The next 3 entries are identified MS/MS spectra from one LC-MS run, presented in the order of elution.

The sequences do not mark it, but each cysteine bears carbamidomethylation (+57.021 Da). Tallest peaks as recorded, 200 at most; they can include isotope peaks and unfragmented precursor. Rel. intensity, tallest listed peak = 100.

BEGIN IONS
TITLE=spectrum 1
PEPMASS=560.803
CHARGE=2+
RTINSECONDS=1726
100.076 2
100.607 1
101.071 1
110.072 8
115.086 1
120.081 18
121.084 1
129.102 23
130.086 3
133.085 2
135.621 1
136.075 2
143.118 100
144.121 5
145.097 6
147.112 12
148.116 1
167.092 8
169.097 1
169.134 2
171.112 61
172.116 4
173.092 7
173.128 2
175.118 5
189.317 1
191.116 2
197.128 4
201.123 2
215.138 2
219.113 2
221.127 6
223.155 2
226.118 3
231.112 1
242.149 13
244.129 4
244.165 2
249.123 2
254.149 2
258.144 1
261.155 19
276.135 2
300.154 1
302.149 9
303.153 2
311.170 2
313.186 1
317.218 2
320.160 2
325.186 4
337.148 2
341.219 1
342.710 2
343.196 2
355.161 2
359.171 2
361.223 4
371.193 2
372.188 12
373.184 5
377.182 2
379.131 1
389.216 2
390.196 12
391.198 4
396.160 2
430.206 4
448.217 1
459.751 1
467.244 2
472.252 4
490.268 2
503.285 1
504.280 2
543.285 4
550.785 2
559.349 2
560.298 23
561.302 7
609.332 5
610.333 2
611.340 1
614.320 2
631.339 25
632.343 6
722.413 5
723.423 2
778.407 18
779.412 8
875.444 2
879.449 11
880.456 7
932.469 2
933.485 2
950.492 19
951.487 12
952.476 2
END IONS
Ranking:
- AVATFAGIENK, 0.99
Share of listed intensity explained: 75%
Backbone bonds with an ion: 8 of 10
Protein match: Electrogenic aspartate/glutamate antiporter SLC25A13, mitochondrial (SLC25A13, Q9UJS0)
Protein positions: 643-653
Fragment ions: 120.08 -> immonium F | 121.08 -> immonium F iso1 | 129.10 -> y1-18 | 130.09 -> y1-17 | 143.12 -> a2 | 144.12 -> a2 iso1 | 145.10 -> internal AT-28 | 147.11 -> y1 | 148.12 -> y1 iso1 | 171.11 -> b2 | 172.12 -> b2 iso1 | 173.09 -> internal AT | 191.12 -> internal FA-28 | 219.11 -> internal FA | 221.13 -> internal TF-28 | 231.11 -> internal TF-18 | 242.15 -> b3 | 244.13 -> y2-17 | 249.12 -> internal TF | 261.16 -> y2 | 276.14 -> internal FAG | 300.15 -> internal GIE | 302.15 -> internal ATF-18 | 303.15 -> internal ATF-18 iso1 | 320.16 -> internal ATF | 325.19 -> b4-18 | 343.20 -> b4 | 371.19 -> internal AGIE | 372.19 -> y3-18 | 377.18 -> internal TFAG | 389.22 -> internal FAGI | 390.20 -> y3 | 391.20 -> internal ATFA | 472.25 -> b5-18 | 490.27 -> b5 | 503.29 -> y4 | 631.34 -> y6 | 632.34 -> y6 iso1 | 778.41 -> y7 | 779.41 -> y7 iso1 | 879.45 -> y8 | 880.46 -> y8 iso1 | 950.49 -> y9 | 951.49 -> y9 iso1

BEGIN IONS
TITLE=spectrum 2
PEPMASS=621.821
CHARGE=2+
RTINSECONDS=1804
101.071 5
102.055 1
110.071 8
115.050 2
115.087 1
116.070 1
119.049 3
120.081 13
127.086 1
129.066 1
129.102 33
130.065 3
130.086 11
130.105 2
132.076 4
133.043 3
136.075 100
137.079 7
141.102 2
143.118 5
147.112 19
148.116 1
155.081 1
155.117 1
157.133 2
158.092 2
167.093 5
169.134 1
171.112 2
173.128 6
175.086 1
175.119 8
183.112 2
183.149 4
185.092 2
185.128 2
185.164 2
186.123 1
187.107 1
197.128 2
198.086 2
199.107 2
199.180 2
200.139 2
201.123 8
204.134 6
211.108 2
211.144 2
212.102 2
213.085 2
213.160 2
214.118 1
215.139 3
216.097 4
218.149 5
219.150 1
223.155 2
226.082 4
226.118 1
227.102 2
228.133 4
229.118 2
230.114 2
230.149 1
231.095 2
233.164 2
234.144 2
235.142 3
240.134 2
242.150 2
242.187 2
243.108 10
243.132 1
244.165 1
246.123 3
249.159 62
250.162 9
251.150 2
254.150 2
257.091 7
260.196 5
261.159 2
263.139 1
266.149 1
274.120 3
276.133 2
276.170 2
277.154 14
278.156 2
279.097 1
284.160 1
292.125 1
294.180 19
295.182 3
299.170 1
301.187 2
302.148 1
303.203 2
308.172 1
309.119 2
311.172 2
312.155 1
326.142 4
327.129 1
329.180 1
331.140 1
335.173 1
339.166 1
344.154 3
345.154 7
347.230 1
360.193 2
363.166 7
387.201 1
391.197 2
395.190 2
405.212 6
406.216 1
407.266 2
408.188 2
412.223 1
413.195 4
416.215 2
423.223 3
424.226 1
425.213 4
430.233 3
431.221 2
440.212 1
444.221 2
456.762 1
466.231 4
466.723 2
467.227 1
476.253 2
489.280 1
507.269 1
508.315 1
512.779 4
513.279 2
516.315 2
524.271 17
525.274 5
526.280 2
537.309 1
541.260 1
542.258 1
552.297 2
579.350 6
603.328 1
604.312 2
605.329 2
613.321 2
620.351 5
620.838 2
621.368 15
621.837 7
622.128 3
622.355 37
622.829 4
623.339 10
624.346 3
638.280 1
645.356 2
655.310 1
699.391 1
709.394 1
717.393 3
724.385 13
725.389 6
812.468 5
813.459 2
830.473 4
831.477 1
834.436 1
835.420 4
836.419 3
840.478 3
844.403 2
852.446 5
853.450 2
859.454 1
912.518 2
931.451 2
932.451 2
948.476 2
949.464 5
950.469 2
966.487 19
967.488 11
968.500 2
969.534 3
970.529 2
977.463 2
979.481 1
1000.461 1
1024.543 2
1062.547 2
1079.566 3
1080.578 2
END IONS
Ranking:
- YLNQTVTEFK, 0.99
Share of listed intensity explained: 55%
Backbone bonds with an ion: 8 of 9
Protein match: Ubiquitin carboxyl-terminal hydrolase 47 (USP47, Q96K76)
Protein positions: 737-746
Fragment ions: 101.07 -> immonium Q | 102.06 -> immonium E | 120.08 -> immonium F | 129.10 -> y1-18 | 130.09 -> y1-17 | 130.11 -> y1-18 iso1 | 136.08 -> immonium Y | 137.08 -> immonium Y iso1 | 147.11 -> y1 | 148.12 -> y1 iso1 | 173.13 -> internal TV-28 | 183.11 -> internal TV-18 | 200.14 -> internal LN-28 | 201.12 -> internal TV | 212.10 -> internal QT-18 | 228.13 -> internal LN | 230.11 -> internal QT | 243.11 -> internal NQ | 249.16 -> a2 | 250.16 -> a2 iso1 | 276.17 -> y2-18 | 277.15 -> b2 | 278.16 -> b2 iso1 | 294.18 -> y2 | 295.18 -> y2 iso1 | 311.17 -> internal QTV-18 | 329.18 -> internal QTV | 344.15 -> internal NQT | 391.20 -> b3 | 405.21 -> y3-18 | 406.22 -> y3-18 iso1 | 423.22 -> y3 | 424.23 -> y3 iso1 | 524.27 -> y4 | 525.27 -> y4 iso1 | 526.28 -> y4 iso2 | 605.33 -> y5-18 | 724.39 -> y6 | 725.39 -> y6 iso1 | 834.44 -> y7-18 | 835.42 -> y7-17 | 836.42 -> y7-17 iso1 | 852.45 -> y7 | 853.45 -> y7 iso1 | 931.45 -> b8-18 | 932.45 -> b8-18 iso1 | 948.48 -> y8-18 | 949.46 -> b8 | 950.47 -> b8 iso1 | 966.49 -> y8 | 967.49 -> y8 iso1 | 968.50 -> y8 iso2 | 1062.55 -> y9-17 | 1079.57 -> y9 | 1080.58 -> y9 iso1

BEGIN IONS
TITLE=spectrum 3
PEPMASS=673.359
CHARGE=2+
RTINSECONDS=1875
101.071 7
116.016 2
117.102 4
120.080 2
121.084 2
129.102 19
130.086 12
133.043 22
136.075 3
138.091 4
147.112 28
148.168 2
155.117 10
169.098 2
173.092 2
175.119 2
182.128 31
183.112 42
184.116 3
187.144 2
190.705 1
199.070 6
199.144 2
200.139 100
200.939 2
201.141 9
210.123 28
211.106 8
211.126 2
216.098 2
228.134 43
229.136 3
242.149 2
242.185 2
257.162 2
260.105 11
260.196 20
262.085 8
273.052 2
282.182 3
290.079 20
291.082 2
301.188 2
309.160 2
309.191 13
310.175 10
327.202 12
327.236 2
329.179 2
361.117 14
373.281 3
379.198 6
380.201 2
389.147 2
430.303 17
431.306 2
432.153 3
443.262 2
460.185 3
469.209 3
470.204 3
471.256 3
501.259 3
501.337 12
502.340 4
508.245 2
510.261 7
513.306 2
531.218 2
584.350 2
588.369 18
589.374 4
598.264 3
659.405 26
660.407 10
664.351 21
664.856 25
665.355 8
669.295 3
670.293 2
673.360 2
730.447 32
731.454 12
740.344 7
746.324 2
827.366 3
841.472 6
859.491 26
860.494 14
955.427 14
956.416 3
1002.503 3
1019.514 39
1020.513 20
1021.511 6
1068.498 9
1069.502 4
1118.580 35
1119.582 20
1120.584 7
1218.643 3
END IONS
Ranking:
- QVVCEAASAGLLK, 0.99
Share of listed intensity explained: 82%
Backbone bonds with an ion: 11 of 12
Protein match: Nuclear receptor subfamily 0 group B member 1 (NR0B1, P51843)
Protein positions: 252-264
Fragment ions: 101.07 -> a1 | 129.10 -> y1-18 | 130.09 -> y1-17 | 133.04 -> immonium C(cam) | 147.11 -> y1 | 199.14 -> internal VV | 200.14 -> a2 | 201.14 -> a2 iso1 | 210.12 -> b2-18 | 211.11 -> b2-17 | 211.13 -> b2-18 iso1 | 216.10 -> internal SAG | 228.13 -> b2 | 229.14 -> b2 iso1 | 242.15 -> internal AGL | 242.19 -> y2-18 | 260.11 -> internal VC | 260.20 -> y2 | 262.09 -> internal CE-28 | 290.08 -> internal CE | 291.08 -> internal CE iso1 | 309.19 -> b3-18 | 310.18 -> b3-17 | 327.20 -> b3 | 329.18 -> internal SAGL | 361.12 -> internal CEA | 373.28 -> y3 | 389.15 -> internal VCE | 430.30 -> y4 | 431.31 -> y4 iso1 | 432.15 -> internal CEAA | 460.19 -> internal VCEA | 470.20 -> b4-17 | 501.26 -> y10-18(2+) | 501.34 -> y5 | 502.34 -> y5 iso1 | 510.26 -> y10(2+) | 588.37 -> y6 | 589.37 -> y6 iso1 | 598.26 -> b5-18 | 659.41 -> y7 | 660.41 -> y7 iso1 | 664.35 -> parent-18(2+) | 664.86 -> parent-18(2+) iso1 | 665.36 -> parent-18(2+) iso2 | 669.30 -> b6-18 | 670.29 -> b6-18 iso1 | 673.36 -> parent(2+) | 730.45 -> y8 | 731.45 -> y8 iso1 | 740.34 -> b7-18 | 827.37 -> b8-18 | 841.47 -> y9-18 | 859.49 -> y9 | 860.49 -> y9 iso1 | 955.43 -> b10-18 | 956.42 -> b10-17 | 1019.51 -> y10 | 1020.51 -> y10 iso1 | 1021.51 -> y10 iso2 | 1118.58 -> y11 | 1119.58 -> y11 iso1 | 1120.58 -> y11 iso2

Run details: In terms of species, the sample is from Homo sapiens. Experimental condition: run type: fraction series; strain: HCCLM3; material: cells; health: hepatocellular carcinoma; method: Q Exactive, data-dependent LC-MS/MS. Fragmented by HCD.